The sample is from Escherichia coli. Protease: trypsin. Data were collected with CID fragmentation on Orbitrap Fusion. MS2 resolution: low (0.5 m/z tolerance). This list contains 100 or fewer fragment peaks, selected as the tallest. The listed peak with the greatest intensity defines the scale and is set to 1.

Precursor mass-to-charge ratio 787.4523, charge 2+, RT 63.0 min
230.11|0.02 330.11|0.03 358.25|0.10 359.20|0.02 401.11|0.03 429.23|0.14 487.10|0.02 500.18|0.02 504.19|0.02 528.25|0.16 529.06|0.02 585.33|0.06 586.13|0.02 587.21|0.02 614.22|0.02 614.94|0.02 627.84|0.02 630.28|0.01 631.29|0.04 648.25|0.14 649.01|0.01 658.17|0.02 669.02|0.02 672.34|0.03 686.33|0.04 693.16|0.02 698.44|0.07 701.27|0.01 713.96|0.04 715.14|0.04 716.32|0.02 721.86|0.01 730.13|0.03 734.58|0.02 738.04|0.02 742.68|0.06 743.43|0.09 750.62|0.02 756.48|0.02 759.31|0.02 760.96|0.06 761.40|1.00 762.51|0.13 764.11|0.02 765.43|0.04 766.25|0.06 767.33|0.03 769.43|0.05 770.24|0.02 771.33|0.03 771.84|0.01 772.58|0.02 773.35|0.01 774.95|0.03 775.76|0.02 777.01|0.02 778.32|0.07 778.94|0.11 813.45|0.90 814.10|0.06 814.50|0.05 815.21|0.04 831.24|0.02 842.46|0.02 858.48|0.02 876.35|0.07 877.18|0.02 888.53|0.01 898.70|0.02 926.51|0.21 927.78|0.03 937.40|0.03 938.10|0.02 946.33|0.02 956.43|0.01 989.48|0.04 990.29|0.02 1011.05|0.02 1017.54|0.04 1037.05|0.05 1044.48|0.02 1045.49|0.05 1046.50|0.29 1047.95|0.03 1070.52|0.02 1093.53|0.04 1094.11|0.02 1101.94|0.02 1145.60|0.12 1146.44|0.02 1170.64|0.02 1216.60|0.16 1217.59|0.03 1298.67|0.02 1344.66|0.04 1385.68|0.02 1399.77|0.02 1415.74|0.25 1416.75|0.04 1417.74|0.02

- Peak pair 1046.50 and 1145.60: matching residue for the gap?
  Subtraction gives 99.10, which matches the residue mass of valine (V) (99.07).

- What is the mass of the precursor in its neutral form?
  1572.890 Da, which is the difference m/z − 1.00728 multiplied by 2.

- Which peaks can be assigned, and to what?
  648.25 [y5]; 761.40 [y6 +L]; 876.35 [y7 +D]; 989.48 [y8 +L]; 1046.50 [y9 +G]; 1145.60 [y10 +V]; 1216.60 [y11 +A]; 358.25 [b1 +(+229.16)-Q]; 429.23 [b2 +A]; 528.25 [b3 +V]; 585.33 [b4 +G]; 698.44 [b5 +L]; 813.45 [b6 +D]; 926.51 [b7 +L]; 1170.64 [b9 +PF]; 1298.67 [b10 +Q]; 1399.77 [b11 +T]; 631.29 [y5-NH3]; 743.43 [y6-H2O]; 330.11 [a1]; 359.20 [b1 isotope]; 529.06 [b3 isotope]; 762.51 [y6 isotope]; 877.18 [y7 isotope]; 990.29 [y8 isotope]; 1146.44 [y10 isotope]; 1217.59 [y11 isotope]

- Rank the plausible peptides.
  (+229.16)-QAVGLDLPFQTR
How sure: 0.99
Alternatives: none close

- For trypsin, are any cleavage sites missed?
  None present.